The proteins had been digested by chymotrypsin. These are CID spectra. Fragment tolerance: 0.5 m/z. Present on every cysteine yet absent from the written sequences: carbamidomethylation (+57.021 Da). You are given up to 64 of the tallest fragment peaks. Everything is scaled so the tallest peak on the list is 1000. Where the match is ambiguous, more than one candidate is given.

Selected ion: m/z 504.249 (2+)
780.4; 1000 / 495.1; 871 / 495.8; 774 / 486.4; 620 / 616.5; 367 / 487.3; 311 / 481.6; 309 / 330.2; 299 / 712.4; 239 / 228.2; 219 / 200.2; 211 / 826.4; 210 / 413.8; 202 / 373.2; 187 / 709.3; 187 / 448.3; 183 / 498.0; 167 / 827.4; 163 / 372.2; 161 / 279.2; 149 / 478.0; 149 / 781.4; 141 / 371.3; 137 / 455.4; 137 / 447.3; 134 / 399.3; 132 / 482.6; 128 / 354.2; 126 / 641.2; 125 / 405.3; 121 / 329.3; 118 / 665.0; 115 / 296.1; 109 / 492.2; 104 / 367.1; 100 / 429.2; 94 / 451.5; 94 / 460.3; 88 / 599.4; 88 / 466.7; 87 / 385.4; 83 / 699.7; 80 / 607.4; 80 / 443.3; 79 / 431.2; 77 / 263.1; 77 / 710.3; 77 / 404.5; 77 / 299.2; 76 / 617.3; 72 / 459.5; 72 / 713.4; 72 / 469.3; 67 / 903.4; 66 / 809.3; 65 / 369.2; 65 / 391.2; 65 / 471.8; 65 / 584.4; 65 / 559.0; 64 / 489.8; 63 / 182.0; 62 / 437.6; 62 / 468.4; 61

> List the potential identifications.
  NLAREGANY: almost certain

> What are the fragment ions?
y1 (182.0); a2 (200.2); b2 (228.2); y2-NH3 (279.2); y2 (296.1); b3 (299.2); y3 (367.1); y8++ (447.3); b4 (455.4); prec-H2O++ (495.1); b5 (584.4); b6 (641.2); y6 (709.3); y6 M+1 (710.3); b7 (712.4); b7 M+1 (713.4); y7 (780.4); y7 M+1 (781.4); b8-NH3 (809.3); b8 (826.4)

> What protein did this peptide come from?
Beta-1,4-glucuronyltransferase 1 (B4GAT1, O43505), residues 214 to 222.

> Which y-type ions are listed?
y1, y2, y3, y6, y7 and y8.

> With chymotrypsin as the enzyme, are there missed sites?
1; cleavage was missed after L2.

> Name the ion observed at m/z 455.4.
Identity of m/z 455.4: b4 - the first 4 residues (NLAR), charge 1+.